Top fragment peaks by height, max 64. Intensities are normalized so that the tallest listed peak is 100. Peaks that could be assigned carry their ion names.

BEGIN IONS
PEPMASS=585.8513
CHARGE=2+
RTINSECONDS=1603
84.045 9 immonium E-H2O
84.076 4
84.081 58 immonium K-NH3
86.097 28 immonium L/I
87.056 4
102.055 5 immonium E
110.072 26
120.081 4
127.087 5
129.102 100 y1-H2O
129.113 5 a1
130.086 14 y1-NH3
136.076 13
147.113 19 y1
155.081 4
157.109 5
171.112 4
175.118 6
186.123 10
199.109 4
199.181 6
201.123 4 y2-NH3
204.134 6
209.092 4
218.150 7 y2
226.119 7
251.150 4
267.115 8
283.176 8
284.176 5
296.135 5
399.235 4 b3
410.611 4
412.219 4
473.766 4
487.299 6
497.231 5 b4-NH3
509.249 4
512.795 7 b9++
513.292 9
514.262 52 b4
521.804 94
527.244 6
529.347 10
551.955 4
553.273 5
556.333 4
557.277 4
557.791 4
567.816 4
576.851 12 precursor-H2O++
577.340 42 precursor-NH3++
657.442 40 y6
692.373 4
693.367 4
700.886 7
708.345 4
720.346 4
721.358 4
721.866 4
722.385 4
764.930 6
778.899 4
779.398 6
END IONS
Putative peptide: RIEDLRVAAK, probability 0.90
PTMs: none
Chemical formula: C50H91N17O15
Matched intensity: 54%
Backbone bonds with an ion: 4 of 9
Protein match: Ubinuclein-2 (Ubn2, Q80WC1)
Measured neutral mass: 1169.688 Da
Order not shown by the fragments: R1-E3, L5-A8

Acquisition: organism=Mus musculus. Protease used: trypsin. Instrument and fragmentation method: Q Exactive HF-X, HCD.